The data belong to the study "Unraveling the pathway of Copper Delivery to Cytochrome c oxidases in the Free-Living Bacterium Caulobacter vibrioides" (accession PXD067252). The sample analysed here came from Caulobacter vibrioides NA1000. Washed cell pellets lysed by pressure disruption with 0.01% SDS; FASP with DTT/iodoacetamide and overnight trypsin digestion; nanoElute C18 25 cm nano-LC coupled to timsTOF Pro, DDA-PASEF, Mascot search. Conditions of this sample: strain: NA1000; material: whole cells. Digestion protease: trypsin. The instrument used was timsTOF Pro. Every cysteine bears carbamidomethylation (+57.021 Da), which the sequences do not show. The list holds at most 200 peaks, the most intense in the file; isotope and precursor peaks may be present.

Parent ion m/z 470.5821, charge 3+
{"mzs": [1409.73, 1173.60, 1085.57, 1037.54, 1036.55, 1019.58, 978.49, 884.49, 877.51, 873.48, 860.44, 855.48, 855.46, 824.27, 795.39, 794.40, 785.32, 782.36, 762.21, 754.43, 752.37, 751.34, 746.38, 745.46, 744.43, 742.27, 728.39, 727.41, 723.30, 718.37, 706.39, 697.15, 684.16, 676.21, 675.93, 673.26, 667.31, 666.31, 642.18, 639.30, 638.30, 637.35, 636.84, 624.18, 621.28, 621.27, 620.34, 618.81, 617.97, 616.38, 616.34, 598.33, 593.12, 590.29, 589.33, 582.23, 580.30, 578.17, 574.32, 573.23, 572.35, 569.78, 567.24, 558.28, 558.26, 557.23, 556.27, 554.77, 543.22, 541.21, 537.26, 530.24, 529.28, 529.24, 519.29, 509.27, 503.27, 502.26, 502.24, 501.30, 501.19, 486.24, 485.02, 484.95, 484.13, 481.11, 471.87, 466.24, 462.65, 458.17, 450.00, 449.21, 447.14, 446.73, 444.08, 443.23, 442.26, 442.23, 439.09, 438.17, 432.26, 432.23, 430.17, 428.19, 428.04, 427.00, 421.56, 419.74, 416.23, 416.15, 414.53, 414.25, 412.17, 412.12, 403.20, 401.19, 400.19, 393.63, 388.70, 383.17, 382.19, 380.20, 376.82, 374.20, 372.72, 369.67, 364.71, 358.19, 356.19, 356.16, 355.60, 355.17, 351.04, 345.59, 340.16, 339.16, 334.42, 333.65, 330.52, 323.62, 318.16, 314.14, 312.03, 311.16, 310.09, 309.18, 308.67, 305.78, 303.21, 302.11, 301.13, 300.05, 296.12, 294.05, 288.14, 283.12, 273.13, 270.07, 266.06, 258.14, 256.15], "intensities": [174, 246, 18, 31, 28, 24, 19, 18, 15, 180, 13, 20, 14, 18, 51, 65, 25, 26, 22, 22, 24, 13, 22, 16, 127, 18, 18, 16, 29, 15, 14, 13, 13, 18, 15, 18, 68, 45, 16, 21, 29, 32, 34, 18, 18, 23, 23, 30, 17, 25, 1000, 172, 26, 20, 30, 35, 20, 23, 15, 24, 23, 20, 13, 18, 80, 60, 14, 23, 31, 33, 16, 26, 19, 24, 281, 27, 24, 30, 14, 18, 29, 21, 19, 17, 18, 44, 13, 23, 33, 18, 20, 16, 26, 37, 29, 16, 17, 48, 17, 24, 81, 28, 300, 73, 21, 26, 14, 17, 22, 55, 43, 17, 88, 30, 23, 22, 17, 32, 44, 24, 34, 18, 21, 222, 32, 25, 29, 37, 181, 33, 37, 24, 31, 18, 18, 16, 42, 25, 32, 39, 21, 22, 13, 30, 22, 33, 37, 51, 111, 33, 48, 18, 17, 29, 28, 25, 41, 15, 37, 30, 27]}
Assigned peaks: 303.21 = y2 +KR, 432.26 = y3 +E, 519.29 = y4 +S, 616.34 = y5 +P, 308.67 = y5++, 744.43 = y6 +K, 372.72 = y6++, 873.48 = y7 +E, 1036.55 = y8 +Y, 1173.60 = y9 +H, 636.84 = y10++ +V, 374.20 = b3 +HVH, 537.26 = b4 +Y, 666.31 = b5 +E, 333.65 = b5++, 794.40 = b6 +K, 978.49 = b8 +PS, 414.25 = y3-H2O, 502.26 = y4-NH3, 598.33 = y5-H2O, 727.41 = y6-NH3, 855.46 = y7-H2O, 356.19 = b3-H2O, 388.70 = b6-H2O++, 509.27 = a4, 638.30 = a5, 1409.73 = parent, 273.13 = internal-HY-CO, 301.13 = internal-HY, 442.23 = internal-EKPS, 529.24 = internal-VHYE, 443.23 = internal-EKPS 13C, 637.35 = y10++ 13C
Interpretation: HVHYEKPSEKR
Confidence: 99%
Runners-up: none close
Mods: none
Monoisotopic mass: 1408.7211 Da
Matched intensity: 49%
Bonds covered: 9 of 10
Source protein: Small ribosomal subunit protein bS21 (rpsU, Q9A3A7)
Protein's organism: Caulobacter vibrioides
Observed mass: 1408.724 Da
Order taken from the database: K10-R11